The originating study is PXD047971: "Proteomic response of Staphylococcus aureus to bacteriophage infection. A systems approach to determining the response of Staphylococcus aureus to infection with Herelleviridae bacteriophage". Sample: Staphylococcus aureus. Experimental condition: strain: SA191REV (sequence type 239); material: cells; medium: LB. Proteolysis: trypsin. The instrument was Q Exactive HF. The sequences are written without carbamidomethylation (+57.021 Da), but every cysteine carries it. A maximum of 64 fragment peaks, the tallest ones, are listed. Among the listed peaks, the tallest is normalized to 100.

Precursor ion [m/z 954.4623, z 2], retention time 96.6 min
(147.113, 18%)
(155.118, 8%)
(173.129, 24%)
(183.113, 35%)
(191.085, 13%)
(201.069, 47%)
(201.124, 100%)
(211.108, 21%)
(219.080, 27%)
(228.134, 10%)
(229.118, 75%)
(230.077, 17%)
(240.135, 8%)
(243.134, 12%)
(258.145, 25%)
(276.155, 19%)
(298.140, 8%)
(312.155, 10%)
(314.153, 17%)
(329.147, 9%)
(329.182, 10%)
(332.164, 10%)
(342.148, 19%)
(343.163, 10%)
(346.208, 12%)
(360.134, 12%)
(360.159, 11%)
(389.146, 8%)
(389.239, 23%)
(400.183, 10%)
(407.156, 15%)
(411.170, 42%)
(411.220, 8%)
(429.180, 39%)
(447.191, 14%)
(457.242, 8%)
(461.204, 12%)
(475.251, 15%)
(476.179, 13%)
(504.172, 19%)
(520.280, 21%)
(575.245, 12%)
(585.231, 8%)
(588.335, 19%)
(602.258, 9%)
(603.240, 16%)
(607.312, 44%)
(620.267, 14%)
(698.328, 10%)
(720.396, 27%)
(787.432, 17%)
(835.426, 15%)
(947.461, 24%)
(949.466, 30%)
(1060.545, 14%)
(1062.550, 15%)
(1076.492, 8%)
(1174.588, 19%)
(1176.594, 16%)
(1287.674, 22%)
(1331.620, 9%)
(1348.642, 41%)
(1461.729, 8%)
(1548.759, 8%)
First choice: EVMSIGDNLNDLSMLEK
How sure: probable, 90%
Runners-up: none
Elemental formula: C79H134N20O30S2
Theoretical neutral mass: 1906.9016 Da
Intensity explained: 62%
Bond coverage: 14 of 16
Order not shown by the fragments: E1-V2, G6-D7
Marked peaks: 147.113 (y1) | 276.155 (y2) | 389.239 (y3) | 520.280 (y4) | 607.312 (y5) | 720.396 (y6) | 835.426 (y7) | 949.466 (y8) | 1062.550 (y9) | 1176.594 (y10) | 1348.642 (y12) | 1461.729 (y13) | 1548.759 (y14) | 229.118 (b2) | 360.159 (b3) | 447.191 (b4) | 258.145 (y2-H2O) | 1331.620 (y12-NH3) | 211.108 (b2-H2O) | 342.148 (b3-H2O) | 429.180 (b4-H2O) | 201.124 (a2) | 332.164 (a3) | 191.085 (int(MS-CO)) | 201.069 (int(MS-H2O)) | 219.080 (int(MS)) | 228.134 (int(NL)) | 230.077 (int(DN)) | 243.134 (int(LE)) | 343.163 (int(DNL)) | 400.183 (int(IGDN)) | 461.204 (int(SMLE))